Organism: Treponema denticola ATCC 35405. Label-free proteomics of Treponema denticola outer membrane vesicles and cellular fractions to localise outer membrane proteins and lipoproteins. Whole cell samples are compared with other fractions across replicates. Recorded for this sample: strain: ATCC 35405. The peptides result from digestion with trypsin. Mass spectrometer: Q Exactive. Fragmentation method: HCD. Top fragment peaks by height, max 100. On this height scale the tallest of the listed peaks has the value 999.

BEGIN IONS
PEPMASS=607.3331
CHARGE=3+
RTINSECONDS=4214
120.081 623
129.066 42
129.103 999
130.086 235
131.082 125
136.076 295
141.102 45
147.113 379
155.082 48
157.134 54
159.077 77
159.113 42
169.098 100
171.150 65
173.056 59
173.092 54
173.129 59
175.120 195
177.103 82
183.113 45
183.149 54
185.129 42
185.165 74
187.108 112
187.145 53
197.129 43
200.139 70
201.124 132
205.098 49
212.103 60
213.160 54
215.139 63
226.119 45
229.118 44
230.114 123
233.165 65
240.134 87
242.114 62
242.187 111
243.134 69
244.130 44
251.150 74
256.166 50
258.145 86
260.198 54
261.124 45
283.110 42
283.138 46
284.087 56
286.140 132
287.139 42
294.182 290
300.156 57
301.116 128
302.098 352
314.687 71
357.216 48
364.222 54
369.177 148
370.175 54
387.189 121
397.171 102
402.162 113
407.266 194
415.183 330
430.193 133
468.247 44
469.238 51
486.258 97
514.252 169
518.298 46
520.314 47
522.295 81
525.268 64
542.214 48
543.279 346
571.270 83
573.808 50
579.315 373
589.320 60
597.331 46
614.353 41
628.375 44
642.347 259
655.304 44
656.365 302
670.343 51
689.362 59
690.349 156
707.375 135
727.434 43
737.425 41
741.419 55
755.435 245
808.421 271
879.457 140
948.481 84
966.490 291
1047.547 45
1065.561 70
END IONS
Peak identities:
147.113	y1 +K
294.182	y2 +F
407.266	y3 +L
522.295	y4 +D
579.315	y5 +G
707.375	y6 +Q
808.421	y7 +T
879.457	y8 +A
966.490	y9 +S
1065.561	y10 +V
242.187	b2 +IK
357.216	b3 +N(deam)
543.279	b5 +GE
656.365	b6 +I
755.435	b7 +V
129.103	y1-H2O
130.086	y1-NH3
689.362	y6-H2O
690.349	y6-NH3
948.481	y9-H2O
1047.547	y10-H2O
573.808	y11-H2O^2
525.268	b5-H2O
737.425	b7-H2O
727.434	a7
240.134	int(VSA-H2O)
258.145	int(VSA)
284.087	int(N(deam)GE-H2O)
286.140	int(GDL)
300.156	int(GEI)
301.116	int(QGD)
302.098	int(N(deam)GE)
402.162	int(TQGD)
415.183	int(N(deam)GEI)
430.193	int(KN(deam)GE)
120.081	imm F
First choice: IKN(deam)GEIVVSATQGDLFK
Probability correct: 0.98
Could also be: -
Modified residues: deamidation on N3
Elemental formula: C81H134N20O27
Calculated monoisotopic mass: 1818.9727 Da
Precursor mass error: +2.6 ppm
Share of listed intensity explained: 60%
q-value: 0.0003
Source protein: Membrane lipoprotein TmpC, putative (TDE_1950, Q73LB5)
Protein positions: 341-357
Precursor neutral mass: 1818.977 Da
Stretches of unproven order: I1-K2, G4-E5